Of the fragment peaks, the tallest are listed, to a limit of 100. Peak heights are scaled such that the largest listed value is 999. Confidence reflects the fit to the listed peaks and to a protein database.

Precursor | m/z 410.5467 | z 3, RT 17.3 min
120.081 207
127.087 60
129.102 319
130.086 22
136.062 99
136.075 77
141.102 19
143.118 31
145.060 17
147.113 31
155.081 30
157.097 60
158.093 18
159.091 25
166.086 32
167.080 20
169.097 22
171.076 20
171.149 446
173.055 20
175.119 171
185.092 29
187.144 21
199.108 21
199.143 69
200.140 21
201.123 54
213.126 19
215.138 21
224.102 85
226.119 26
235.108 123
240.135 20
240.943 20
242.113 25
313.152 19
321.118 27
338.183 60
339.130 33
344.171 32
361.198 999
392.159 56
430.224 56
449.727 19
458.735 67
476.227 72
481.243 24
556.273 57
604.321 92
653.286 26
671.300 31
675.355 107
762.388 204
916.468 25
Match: VVDGPSAKDWR
Confidence: 99%
Also possible: none
Modifications: none
Formula: C54H84N16O17
Calculated monoisotopic mass: 1228.6200 Da
Mass error: -1.4 ppm
Explained intensity: 66%
Backbone bonds with an ion: 9 of 10
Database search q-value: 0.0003
Stretches of unproven order: none
Interpreted peaks: 127.09 internal-GP-CO | 145.06 internal-DG-CO | 155.08 internal-GP | 157.10 internal-PS-CO | 158.09 y1-NH3 | 159.09 W immonium | 167.08 internal-PS-H2O | 171.15 a2 | 173.06 internal-DG | 175.12 y1 | 185.09 internal-PS | 199.14 b2 | 200.14 internal-AK | 224.10 internal-GPS-H2O | 242.11 internal-GPS | 313.15 internal-GPSA | 338.18 y5++ | 344.17 y2-NH3 | 361.20 y2 | 430.22 y7++ | 449.73 y8-H2O++ | 458.74 y8++ | 476.23 y3 | 604.32 y4 | 675.36 y5 | 762.39 y6 | 916.47 y8

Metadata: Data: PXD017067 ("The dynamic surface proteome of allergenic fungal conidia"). Sample conditions: organism: Alternaria alternata; material: resting conidia. Proteins were subjected to digestion with trypsin. MS used: Q Exactive.